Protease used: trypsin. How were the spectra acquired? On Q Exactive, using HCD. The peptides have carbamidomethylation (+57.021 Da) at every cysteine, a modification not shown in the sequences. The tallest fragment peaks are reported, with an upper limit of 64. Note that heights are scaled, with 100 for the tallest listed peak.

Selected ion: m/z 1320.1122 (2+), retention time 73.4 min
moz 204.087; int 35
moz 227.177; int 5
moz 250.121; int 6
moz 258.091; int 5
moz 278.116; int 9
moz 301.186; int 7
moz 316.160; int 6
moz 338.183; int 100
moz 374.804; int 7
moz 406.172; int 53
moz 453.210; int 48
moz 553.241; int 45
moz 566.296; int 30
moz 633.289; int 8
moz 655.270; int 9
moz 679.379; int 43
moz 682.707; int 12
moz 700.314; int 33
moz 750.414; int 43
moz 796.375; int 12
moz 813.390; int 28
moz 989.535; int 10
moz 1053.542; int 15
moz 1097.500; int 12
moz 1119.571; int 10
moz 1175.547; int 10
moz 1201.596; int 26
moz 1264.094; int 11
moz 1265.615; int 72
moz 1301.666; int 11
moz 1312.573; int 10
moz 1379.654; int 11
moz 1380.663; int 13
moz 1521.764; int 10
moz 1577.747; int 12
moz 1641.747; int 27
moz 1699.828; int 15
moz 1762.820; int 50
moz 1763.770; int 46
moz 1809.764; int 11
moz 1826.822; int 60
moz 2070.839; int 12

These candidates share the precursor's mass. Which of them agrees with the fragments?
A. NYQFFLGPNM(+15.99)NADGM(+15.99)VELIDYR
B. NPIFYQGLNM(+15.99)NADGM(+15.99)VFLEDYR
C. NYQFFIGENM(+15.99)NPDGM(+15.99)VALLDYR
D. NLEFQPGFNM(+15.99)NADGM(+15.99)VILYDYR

Answer: C

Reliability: probable, 90%
Identified fragments: int LL (227.177); a2 (250.121); b2 (278.116); y2 (338.183); b3 (406.172); y3 (453.210); b4 (553.241); y4 (566.296); y5 (679.379); b5 (700.314); y6 (750.414); b6-17 (796.375); b6 (813.390); y9 (1053.542); y11 (1265.615); y12 (1379.654); y12 isotope (1380.663); y16-64 (1762.820); y16-17 (1809.764); y16 (1826.822)